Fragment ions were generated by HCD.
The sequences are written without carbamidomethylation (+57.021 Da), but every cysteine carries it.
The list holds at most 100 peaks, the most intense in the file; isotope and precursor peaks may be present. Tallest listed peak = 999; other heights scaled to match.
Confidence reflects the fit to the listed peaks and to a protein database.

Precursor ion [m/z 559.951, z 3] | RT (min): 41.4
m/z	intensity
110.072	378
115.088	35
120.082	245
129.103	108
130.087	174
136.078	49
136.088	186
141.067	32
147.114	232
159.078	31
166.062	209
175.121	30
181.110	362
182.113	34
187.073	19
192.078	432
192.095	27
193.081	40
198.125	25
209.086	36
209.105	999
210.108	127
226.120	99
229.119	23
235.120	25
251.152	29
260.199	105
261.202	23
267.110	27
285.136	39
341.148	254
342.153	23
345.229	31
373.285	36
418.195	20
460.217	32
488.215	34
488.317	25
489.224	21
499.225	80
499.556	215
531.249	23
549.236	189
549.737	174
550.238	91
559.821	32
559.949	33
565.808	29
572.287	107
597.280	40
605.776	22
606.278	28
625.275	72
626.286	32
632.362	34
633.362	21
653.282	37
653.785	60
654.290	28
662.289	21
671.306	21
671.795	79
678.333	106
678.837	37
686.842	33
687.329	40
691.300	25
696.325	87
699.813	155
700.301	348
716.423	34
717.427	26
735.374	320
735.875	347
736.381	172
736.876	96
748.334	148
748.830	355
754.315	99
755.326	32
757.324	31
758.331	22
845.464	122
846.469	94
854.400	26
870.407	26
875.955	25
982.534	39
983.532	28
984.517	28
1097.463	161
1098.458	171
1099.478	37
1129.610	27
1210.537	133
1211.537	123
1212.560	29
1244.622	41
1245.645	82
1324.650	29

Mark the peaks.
{"147.114": "y_1 +K", "260.199": "y_2 +I", "373.285": "y_3 +L", "488.317": "y_4 +D", "716.423": "y_6 +VE", "845.464": "y_7 +E", "982.534": "y_8 +H", "1129.610": "y_9 +F", "1244.622": "y_10 +D", "686.842": "y_11^2 +Q", "735.374": "y_12^2 +P", "209.105": "b_2 +AH", "549.236": "b_5 +PQD", "696.325": "b_6 +F", "531.249": "b_9^2 +HEV", "653.282": "b_11^2 +ED", "129.103": "y_1-H2O", "130.087": "y_1-NH3", "678.333": "y_11-NH3^2", "181.110": "a_2", "559.949": "precursor^3", "198.125": "int. PQ-CO", "226.120": "int. PQ", "229.119": "int. EV", "235.120": "int. HP", "267.110": "int. HE", "285.136": "int. FH", "341.148": "int. PQD", "488.215": "int. PQDF", "625.275": "int. PQDFH", "110.072": "immonium H", "120.082": "immonium F", "182.113": "a_2+i", "210.108": "b_2+i", "261.202": "y_2+i", "342.153": "int. PQD+i", "550.238": "b_5+i", "678.837": "y_11-NH3^2+i", "717.427": "y_6+i", "735.875": "y_12^2+i", "736.381": "y_12^2+2i", "736.876": "y_12^2+3i", "846.469": "y_7+i", "983.532": "y_8+i"}

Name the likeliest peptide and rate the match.
#1 AHPQDFHEVEDLIK - 0.99

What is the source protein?
Phenazine biosynthesis-like domain-containing protein (PBLD, P30039), residues 128 to 141.